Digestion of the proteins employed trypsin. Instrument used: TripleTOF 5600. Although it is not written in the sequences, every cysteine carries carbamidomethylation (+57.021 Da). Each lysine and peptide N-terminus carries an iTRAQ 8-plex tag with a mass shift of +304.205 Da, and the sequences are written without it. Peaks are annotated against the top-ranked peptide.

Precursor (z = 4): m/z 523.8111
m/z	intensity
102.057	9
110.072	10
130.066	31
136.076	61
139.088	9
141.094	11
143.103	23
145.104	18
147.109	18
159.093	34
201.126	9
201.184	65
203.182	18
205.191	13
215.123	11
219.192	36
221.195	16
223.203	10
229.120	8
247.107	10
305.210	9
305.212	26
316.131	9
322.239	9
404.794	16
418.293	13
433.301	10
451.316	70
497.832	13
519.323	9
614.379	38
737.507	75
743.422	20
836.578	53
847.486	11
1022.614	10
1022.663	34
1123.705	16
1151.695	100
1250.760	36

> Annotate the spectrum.
136.076 → imm. Y
159.093 → imm. W
305.212 → tag ion
451.316 → y1
519.323 → precursor-H2O 4+
614.379 → y2
737.507 → b1
743.422 → y3
836.578 → b2
1022.663 → b3
1123.705 → a4
1151.695 → b4
1250.760 → b5

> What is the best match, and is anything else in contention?
KVWEVVEYK (confident)

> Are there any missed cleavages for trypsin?
The missed-cleavage count is 1, with no cut after K1.

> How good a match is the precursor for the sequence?
Error in ppm: -16.4 (calculated m/z 523.8197).